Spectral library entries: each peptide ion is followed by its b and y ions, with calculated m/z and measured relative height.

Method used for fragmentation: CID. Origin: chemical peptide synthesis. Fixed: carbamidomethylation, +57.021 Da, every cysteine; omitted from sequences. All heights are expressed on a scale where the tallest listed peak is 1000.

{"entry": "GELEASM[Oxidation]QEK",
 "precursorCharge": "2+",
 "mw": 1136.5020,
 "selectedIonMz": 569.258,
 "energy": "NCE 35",
 "peakList": [[187.071, 79, "b2"], [276.155, 39, "y2"], [300.155, 171, "b3"], [404.214, 79, "y3"], [429.198, 263, "b4"], [476.226, 1000, "y8++"], [500.235, 224, "b5"], [540.747, 26, "y9++"], [551.249, 355, "y4"], [587.267, 79, "b6"], [638.281, 566, "y5"], [709.319, 724, "y6"], [734.303, 66, "b7"], [838.361, 487, "y7"], [862.361, 53, "b8"], [951.445, 145, "y8"], [991.404, 211, "b9"]]}

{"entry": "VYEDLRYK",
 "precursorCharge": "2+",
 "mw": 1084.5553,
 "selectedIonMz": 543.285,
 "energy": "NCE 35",
 "peakList": [[263.139, 270, "b2"], [290.184, 10, "y4++"], [310.176, 50, "y2"], [347.698, 20, "y5++"], [392.182, 40, "b3"], [412.219, 190, "y6++"], [466.277, 110, "y3"], [470.232, 10, "b7++"], [493.751, 850, "y7++"], [507.209, 120, "b4"], [579.361, 400, "y4"], [694.388, 380, "y5"], [776.394, 100, "b6"], [823.431, 1000, "y6"], [939.457, 100, "b7"], [986.494, 110, "y7"]]}

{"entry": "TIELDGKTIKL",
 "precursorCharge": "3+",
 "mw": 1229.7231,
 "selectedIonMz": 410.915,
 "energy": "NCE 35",
 "peakList": [[187.144, 280, "y3++"], [215.139, 120, "b2"], [330.226, 220, "y6++"], [387.740, 10, "y7++"], [444.282, 60, "y8++"], [474.329, 10, "y4"], [508.803, 1000, "y9++"], [565.345, 60, "y10++"], [572.293, 50, "b5"]]}

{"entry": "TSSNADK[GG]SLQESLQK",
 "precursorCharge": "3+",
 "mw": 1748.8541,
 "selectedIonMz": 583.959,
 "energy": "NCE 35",
 "peakList": [[189.087, 30, "b2"], [275.171, 10, "y2"], [366.698, 30, "y6++"], [388.255, 20, "y3"], [390.162, 10, "b4"], [423.240, 30, "y7++"], [461.199, 30, "b5"], [466.756, 30, "y8++"], [475.287, 80, "y4"], [509.744, 90, "b9++"], [573.773, 40, "b10++"], [576.226, 20, "b6"], [604.330, 110, "y5"], [638.294, 20, "b11++"], [645.338, 60, "y10++"], [680.857, 40, "y11++"], [681.810, 50, "b12++"], [732.389, 310, "y6"], [737.878, 60, "y12++"], [738.352, 60, "b13++"], [781.394, 1000, "y13++"], [802.382, 40, "b14++"], [818.364, 30, "b7"], [824.910, 70, "y14++"], [845.473, 20, "y7"], [905.396, 20, "b8"], [932.505, 20, "y8"], [1018.480, 10, "b9"]]}

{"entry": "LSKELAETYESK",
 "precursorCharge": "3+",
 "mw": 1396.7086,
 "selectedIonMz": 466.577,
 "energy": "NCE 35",
 "peakList": [[201.123, 114, "b2"], [234.145, 432, "y2"], [263.629, 45, "y4++"], [314.153, 295, "y5++"], [321.695, 227, "b6++"], [363.187, 159, "y3"], [378.674, 68, "y6++"], [386.216, 318, "b7++"], [414.193, 91, "y7++"], [436.740, 250, "b8++"], [458.261, 45, "b4"], [518.271, 45, "b9++"], [526.251, 432, "y4"], [571.345, 159, "b5"], [582.793, 136, "b10++"], [599.304, 364, "y10++"], [626.309, 68, "b11++"], [627.298, 591, "y5"], [642.382, 1000, "b6"], [756.341, 341, "y6"], [771.425, 136, "b7"], [827.378, 23, "y7"], [872.472, 23, "b8"]]}

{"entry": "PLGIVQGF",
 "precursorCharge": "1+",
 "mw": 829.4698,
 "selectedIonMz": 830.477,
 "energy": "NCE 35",
 "peakList": [[268.166, 200, "b3"], [351.166, 110, "y3"], [381.250, 630, "b4"], [450.235, 200, "y4"], [480.318, 820, "b5"], [563.319, 160, "y5"], [608.377, 1000, "b6"], [620.340, 160, "y6"], [665.398, 520, "b7"], [733.424, 40, "y7"]]}

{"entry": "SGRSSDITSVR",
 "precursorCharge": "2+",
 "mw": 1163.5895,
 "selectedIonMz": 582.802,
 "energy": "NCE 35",
 "peakList": [[175.119, 80, "y1"], [274.187, 34, "y2"], [301.162, 91, "b3"], [361.219, 45, "y3"], [388.194, 34, "b4"], [389.209, 23, "y7++"], [446.212, 23, "b9++"], [462.267, 102, "y4"], [475.226, 91, "b5"], [495.746, 23, "b10++"], [510.775, 68, "y9++"], [539.286, 34, "y10++"], [575.351, 1000, "y5"], [590.253, 750, "b6"], [690.378, 80, "y6"], [703.337, 68, "b7"], [777.410, 102, "y7"], [804.385, 68, "b8"], [864.442, 250, "y8"], [891.417, 80, "b9"], [990.485, 170, "b10"]]}

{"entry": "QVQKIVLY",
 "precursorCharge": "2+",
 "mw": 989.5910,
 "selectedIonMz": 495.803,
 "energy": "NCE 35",
 "peakList": [[182.081, 420, "y1"], [228.134, 70, "b2"], [295.165, 410, "y2"], [299.190, 20, "b5++"], [348.724, 40, "b6++"], [356.193, 90, "b3"], [382.239, 30, "y6++"], [394.234, 60, "y3"], [405.266, 190, "b7++"], [431.773, 180, "y7++"], [484.288, 50, "b4"], [507.318, 10, "y4"], [597.372, 150, "b5"], [635.413, 130, "y5"], [696.440, 680, "b6"], [763.471, 180, "y6"], [809.524, 1000, "b7"]]}

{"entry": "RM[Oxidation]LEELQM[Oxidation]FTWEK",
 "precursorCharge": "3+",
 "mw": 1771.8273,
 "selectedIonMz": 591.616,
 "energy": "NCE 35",
 "peakList": [[273.639, 10, "b4++"], [276.155, 110, "y2"], [304.144, 30, "b2"], [338.160, 40, "b5++"], [355.679, 30, "y5++"], [394.702, 270, "b6++"], [417.228, 50, "b3"], [429.197, 230, "y6++"], [458.731, 370, "b7++"], [462.235, 290, "y3"], [493.226, 420, "y7++"], [532.249, 1000, "b8++"], [546.270, 140, "b4"], [549.768, 110, "y8++"], [563.282, 520, "y4"], [605.783, 380, "b9++"], [614.289, 30, "y9++"], [656.307, 450, "b10++"], [675.313, 510, "b5"], [678.811, 40, "y10++"], [710.351, 520, "y5"], [735.353, 60, "y11++"], [749.347, 180, "b11++"], [788.397, 250, "b6"], [813.868, 740, "b12++"], [857.386, 570, "y6"], [916.456, 120, "b7"], [985.445, 200, "y7"], [1063.491, 20, "b8"]]}

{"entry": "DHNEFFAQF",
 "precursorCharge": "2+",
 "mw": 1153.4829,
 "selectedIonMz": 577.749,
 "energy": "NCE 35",
 "peakList": [[166.086, 50, "y1"], [253.093, 10, "b2"], [294.145, 150, "y2"], [365.182, 150, "y3"], [367.136, 20, "b3"], [395.661, 30, "b6++"], [431.180, 320, "b7++"], [495.209, 1000, "b8++"], [496.179, 300, "b4"], [512.250, 130, "y4"], [520.235, 20, "y8++"], [643.247, 190, "b5"], [659.319, 30, "y5"], [790.315, 370, "b6"], [861.353, 310, "b7"], [902.404, 10, "y7"], [989.411, 500, "b8"]]}

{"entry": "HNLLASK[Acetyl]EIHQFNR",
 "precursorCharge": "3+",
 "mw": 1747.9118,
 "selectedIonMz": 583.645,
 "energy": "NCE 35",
 "peakList": [[175.119, 20, "y1"], [239.642, 20, "b4++"], [252.109, 180, "b2"], [282.648, 10, "y4++"], [289.162, 20, "y2"], [351.178, 90, "y5++"], [365.193, 60, "b3"], [407.720, 70, "y6++"], [436.230, 110, "y3"], [468.251, 20, "b8++"], [472.241, 10, "y7++"], [478.277, 60, "b4"], [549.314, 600, "b5"], [557.294, 50, "y8++"], [564.289, 250, "y4"], [593.322, 50, "b10++"], [600.810, 140, "y9++"], [636.346, 280, "b6"], [657.352, 70, "b11++"], [692.870, 380, "y11++"], [701.348, 260, "y5"], [730.886, 10, "b12++"], [749.412, 870, "y12++"], [787.907, 50, "b13++"], [806.452, 1000, "b7"], [814.432, 80, "y6"], [935.495, 120, "b8"], [943.474, 80, "y7"], [1048.579, 60, "b9"], [1113.580, 10, "y8"], [1200.612, 20, "y9"], [1271.649, 20, "y10"]]}